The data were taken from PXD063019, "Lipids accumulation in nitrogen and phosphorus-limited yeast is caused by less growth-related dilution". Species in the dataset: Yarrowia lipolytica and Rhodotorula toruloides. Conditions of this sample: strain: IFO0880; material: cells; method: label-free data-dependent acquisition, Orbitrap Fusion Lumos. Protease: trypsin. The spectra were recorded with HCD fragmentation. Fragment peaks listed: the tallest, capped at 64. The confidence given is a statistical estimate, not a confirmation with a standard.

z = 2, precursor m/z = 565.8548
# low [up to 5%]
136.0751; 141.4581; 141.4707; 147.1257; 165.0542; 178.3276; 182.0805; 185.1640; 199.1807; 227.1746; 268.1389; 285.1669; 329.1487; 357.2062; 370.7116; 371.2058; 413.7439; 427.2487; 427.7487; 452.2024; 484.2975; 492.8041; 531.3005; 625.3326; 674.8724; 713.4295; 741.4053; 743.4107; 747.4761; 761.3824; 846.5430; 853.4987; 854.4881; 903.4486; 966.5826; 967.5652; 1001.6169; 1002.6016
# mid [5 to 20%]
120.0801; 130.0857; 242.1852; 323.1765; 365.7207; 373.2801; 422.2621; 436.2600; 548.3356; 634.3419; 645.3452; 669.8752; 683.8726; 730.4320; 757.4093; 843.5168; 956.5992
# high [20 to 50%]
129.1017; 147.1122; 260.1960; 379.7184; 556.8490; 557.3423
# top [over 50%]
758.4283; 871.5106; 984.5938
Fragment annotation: 147.1122: y1, 260.1960: y2, 373.2801: y3, 747.4761: y6, 846.5430: y7, 285.1669: b2, 531.3005: b4, 645.3452: b5, 323.1765: b5++, 758.4283: b6, 379.7184: b6++, 871.5106: b7, 436.2600: b7++, 984.5938: b8, 492.8041: b8++, 129.1017: y1-H2O, 130.0857: y1-NH3, 242.1852: y2-H2O, 268.1389: b2-NH3, 741.4053: b6-NH3, 370.7116: b6-H2O++, 371.2058: b6-NH3++, 853.4987: b7-H2O, 854.4881: b7-NH3, 427.7487: b7-NH3++, 966.5826: b8-H2O, 967.5652: b8-NH3, 730.4320: a6, 843.5168: a7, 956.5992: a8, 556.8490: parent-H2O++, 557.3423: parent-NH3++, 199.1807: int. LL-CO, 227.1746: int. LL, 120.0801: imm F
Possible identities:
  QRVFNLLLK: near certain, 99%
Molecular formula: C53H91N15O12
Theoretical neutral mass: 1129.6972 Da
Precursor error: -1.9 ppm
Backbone bonds with an ion: 7 of 8
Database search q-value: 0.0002
Observed mass: 1129.695 Da
Stretches of unproven order: Q1-R2